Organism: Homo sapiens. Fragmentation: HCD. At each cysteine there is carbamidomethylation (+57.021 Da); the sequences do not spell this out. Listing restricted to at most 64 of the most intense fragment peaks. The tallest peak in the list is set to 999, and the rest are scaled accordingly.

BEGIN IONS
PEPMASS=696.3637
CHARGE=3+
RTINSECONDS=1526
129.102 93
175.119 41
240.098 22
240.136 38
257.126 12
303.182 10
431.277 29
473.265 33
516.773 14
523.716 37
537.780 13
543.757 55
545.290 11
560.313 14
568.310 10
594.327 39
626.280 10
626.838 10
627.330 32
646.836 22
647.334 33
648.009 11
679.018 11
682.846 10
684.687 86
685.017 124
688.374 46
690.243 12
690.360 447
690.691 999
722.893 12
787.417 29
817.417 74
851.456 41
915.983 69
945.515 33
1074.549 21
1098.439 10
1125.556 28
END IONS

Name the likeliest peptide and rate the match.
QQEKEKELEKEQEKQR
Probability correct: 0.99

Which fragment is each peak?
y1 175.119
b2-17 240.098
b2 257.126
y2 303.182
y3 431.277
y7(2+) 473.265
y8(2+) 537.780
y4 560.313
y9(2+) 594.327
b5-17 626.280
b10-18(2+) 626.838
b10-17(2+) 627.330
y5 688.374
precursor-18(3+) 690.360
precursor-17(3+) 690.691
y11(2+) 722.893
y12(2+) 787.417
y6 817.417
y13(2+) 851.456
y14(2+) 915.983
y7 945.515
y8 1074.549
b9-17 1125.556